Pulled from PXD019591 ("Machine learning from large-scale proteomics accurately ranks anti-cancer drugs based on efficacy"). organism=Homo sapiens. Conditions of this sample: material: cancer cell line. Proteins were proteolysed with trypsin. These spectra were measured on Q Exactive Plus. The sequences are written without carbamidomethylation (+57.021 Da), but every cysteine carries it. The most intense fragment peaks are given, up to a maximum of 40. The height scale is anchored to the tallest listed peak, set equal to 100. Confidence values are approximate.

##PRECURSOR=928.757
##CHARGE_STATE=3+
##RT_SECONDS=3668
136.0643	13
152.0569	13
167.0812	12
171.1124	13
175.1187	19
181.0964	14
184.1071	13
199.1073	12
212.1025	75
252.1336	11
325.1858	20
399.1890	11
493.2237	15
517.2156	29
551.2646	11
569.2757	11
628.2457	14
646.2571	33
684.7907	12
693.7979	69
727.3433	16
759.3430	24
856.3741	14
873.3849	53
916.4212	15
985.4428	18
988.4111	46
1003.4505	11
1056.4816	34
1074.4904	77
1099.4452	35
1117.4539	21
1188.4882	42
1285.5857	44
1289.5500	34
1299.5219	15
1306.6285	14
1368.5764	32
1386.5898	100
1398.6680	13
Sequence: YPSPPMGSVSAPNLPTAEDNLEY[Phospho]VR - 0.99
Mods: phosphorylation on Y23
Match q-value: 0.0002
From protein: Crk-like protein (CRKL, P46109)
Protein positions: 105-129
Species: Homo sapiens
Precursor neutral mass: 2783.249 Da
Matched peaks: 1386.5898 -> y11; 1074.4904 -> b11; 212.1025 -> internal-PN; 693.7979 -> y11++; 873.3849 -> y6; 988.4111 -> y7; 1285.5857 -> b13; 1188.4882 -> y9; 1099.4452 -> y8-H2O; 1056.4816 -> y19++; 646.2571 -> y4; 1368.5764 -> y11-H2O; 517.2156 -> y3; 759.3430 -> y5; 1117.4539 -> y8; 325.1858 -> internal-PNL; 175.1187 -> y1; 985.4428 -> b10-H2O; 916.4212 -> b9; 181.0964 -> internal-PT-H2O; 628.2457 -> y4-H2O; 1398.6680 -> b14; 171.1124 -> internal-PT-CO; 184.1071 -> internal-PN-CO; 199.1073 -> internal-PT; 684.7907 -> y11-H2O++; 569.2757 -> internal-PPMGSV; 1003.4505 -> b10; 399.1890 -> internal-PTAE